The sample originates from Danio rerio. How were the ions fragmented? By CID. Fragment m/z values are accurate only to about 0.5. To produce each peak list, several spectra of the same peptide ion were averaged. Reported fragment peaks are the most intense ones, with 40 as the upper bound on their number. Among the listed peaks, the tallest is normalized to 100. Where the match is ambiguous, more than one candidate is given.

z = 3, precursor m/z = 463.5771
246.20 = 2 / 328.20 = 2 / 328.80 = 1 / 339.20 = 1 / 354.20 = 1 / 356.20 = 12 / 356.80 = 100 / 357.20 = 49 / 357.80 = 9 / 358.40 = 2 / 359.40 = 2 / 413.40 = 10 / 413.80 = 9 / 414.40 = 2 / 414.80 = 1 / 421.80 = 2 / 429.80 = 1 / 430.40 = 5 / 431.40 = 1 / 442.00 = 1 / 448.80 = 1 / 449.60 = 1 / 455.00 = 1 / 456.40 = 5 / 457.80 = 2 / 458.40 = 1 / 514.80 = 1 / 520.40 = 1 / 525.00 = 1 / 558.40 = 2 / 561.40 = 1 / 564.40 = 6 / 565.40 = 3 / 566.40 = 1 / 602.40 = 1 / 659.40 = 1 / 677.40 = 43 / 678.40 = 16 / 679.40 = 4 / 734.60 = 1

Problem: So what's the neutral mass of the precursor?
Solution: Neutral mass: 1387.709 Da; formula: (m/z − 1.00728) × 3.

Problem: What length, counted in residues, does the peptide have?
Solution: A total of 13 residues.

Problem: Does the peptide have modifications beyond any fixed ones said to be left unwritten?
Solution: Nope.

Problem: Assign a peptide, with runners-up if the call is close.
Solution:
#1 ADYDVIGPQALAR, 0.99

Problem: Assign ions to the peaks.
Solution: y6^2 328.20, y7^2 356.80, y3 359.40, y8^2 413.40, y4 430.40, y4 isotope 431.40, parent-H2O^3 457.80, b5 564.40, b5 isotope 565.40, b6 677.40, b6 isotope 678.40